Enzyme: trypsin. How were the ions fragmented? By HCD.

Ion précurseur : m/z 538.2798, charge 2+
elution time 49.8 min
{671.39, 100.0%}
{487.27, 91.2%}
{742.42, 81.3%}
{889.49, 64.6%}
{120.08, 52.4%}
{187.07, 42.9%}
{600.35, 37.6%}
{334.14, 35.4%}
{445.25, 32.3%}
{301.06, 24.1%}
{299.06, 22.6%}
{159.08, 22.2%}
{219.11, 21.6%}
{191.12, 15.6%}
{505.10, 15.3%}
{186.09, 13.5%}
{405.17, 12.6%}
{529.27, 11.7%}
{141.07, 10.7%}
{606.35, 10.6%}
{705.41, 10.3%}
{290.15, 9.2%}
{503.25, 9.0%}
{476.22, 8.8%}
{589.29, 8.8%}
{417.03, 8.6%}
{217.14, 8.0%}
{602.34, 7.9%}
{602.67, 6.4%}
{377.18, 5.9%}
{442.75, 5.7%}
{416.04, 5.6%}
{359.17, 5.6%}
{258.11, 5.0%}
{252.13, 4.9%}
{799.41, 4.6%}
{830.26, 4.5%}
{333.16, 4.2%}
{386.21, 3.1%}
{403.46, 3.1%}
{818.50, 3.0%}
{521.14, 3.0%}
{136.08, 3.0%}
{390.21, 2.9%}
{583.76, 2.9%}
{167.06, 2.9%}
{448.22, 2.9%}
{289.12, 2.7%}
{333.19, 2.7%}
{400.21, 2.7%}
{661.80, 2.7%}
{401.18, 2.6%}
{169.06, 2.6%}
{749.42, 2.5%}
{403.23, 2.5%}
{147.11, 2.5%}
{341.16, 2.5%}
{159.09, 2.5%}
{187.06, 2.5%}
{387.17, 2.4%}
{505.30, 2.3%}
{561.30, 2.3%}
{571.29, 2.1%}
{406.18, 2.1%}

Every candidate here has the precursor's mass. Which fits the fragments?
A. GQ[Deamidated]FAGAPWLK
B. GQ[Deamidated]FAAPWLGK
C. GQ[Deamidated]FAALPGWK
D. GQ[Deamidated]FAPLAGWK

Option C. Looking at matched b and y ions, we get 8 for A, 10 for B, 14 for C and 10 for D.

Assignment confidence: 0.99
What each peak is: 147.11 [y1], 333.19 [y2], 390.21 [y3], 487.27 [y4], 600.35 [y5], 671.39 [y6], 742.42 [y7], 889.49 [y8], 445.25 [y8(2+)], 187.07 [b2], 334.14 [b3], 405.17 [b4], 476.22 [b5], 589.29 [b6], 169.06 [b2-H2O], 387.17 [b4-H2O], 571.29 [b6-H2O], 159.08 [a2], 377.18 [a4], 561.30 [a6], 529.27 [p-H2O(2+)], 191.12 [internal FA-CO], 219.11 [internal FA], 290.15 [internal FAA], 341.16 [internal PGW], 403.23 [internal FAAL], 120.08 [Imm-F], 159.09 [Imm-W]